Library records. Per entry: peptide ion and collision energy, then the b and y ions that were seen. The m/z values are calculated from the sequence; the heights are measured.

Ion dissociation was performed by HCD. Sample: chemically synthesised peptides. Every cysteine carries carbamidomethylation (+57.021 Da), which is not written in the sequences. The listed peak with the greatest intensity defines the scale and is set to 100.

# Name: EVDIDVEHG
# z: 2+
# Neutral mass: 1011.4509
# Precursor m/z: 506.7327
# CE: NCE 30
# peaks
#1 784.347(59) [y7]
#2 669.320(22) [y6]
#3 556.236(100) [y5]
#4 442.211(4) [y8^2]
#5 441.209(26) [y4]
#6 344.145(14) [b3]
#7 342.141(24) [y3]
#8 229.118(20) [b2]
#9 213.098(50) [y2]

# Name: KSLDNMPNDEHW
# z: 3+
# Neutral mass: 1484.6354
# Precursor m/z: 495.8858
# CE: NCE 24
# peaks
#1 797.321(93) [y6]
#2 700.269(18) [y5]
#3 689.329(38) [b6]
#4 641.280(3) [b11^2]
#5 586.226(9) [y4]
#6 558.288(74) [b5]
#7 471.199(4) [y3]
#8 464.685(5) [y7^2]
#9 444.245(5) [b4]
#10 399.164(100) [y6^2]
#11 345.168(2) [b6^2]
#12 342.156(5) [y2]
#13 329.218(1) [b3]
#14 279.648(2) [b5^2]
#15 205.097(6) [y1]

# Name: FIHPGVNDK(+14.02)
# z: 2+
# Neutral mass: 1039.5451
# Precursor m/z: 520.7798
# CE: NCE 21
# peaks
#1 880.431(4) [b8]
#2 780.400(15) [y7]
#3 643.341(85) [y6]
#4 546.288(4) [y5]
#5 447.246(5) [y8^2]
#6 398.219(62) [b3]
#7 390.704(100) [y7^2]
#8 322.174(1) [y6^2]
#9 261.160(5) [b2]
#10 161.128(4) [y1]

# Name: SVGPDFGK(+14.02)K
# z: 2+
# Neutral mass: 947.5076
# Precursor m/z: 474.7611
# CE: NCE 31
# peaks
#1 762.414(98) [y7]
#2 705.393(18) [y6]
#3 608.340(20) [y5]
#4 493.313(32) [y4]
#5 431.245(7) [y8^2]
#6 381.711(100) [y7^2]
#7 353.200(30) [y6^2]
#8 346.245(10) [y3]
#9 304.674(2) [y5^2]
#10 289.223(3) [y2]
#11 244.129(7) [b3]
#12 187.108(28) [b2]
#13 147.113(3) [y1]

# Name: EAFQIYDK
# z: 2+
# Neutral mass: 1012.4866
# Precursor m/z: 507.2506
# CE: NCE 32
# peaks
#1 884.451(7) [y7]
#2 813.414(37) [y6]
#3 666.346(35) [y5]
#4 538.287(88) [y4]
#5 476.214(1) [b4]
#6 425.203(100) [y3]
#7 407.211(8) [y6^2]
#8 333.676(2) [y5^2]
#9 262.140(69) [y2]
#10 201.087(19) [b2]
#11 147.113(39) [y1]

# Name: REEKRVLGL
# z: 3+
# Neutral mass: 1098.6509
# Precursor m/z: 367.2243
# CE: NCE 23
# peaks
#1 685.472(1) [y6]
#2 557.377(3) [y5]
#3 484.785(100) [b8^2]
#4 456.275(36) [b7^2]
#5 415.194(4) [b3]
#6 407.761(4) [y7^2]
#7 399.733(7) [b6^2]
#8 350.198(7) [b5^2]
#9 343.240(5) [y6^2]
#10 286.151(5) [b2]
#11 189.123(12) [y2]
#12 132.102(21) [y1]

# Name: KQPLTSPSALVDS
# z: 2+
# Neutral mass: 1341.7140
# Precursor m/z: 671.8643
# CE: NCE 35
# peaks
#1 1122.652(7) [b11]
#2 1023.583(63) [b10]
#3 910.499(100) [b9]
#4 839.462(16) [b8]
#5 688.351(7) [y7]
#6 655.377(30) [b6]
#7 619.343(5) [b12^2]
#8 568.345(14) [b5]
#9 512.295(11) [b10^2]
#10 467.298(10) [b4]
#11 455.753(12) [b9^2]
#12 420.235(9) [b8^2]
#13 354.214(3) [b3]
#14 328.192(10) [b6^2]
#15 320.145(14) [y3]
#16 257.161(19) [b2]
#17 221.077(68) [y2]
#18 106.050(19) [y1]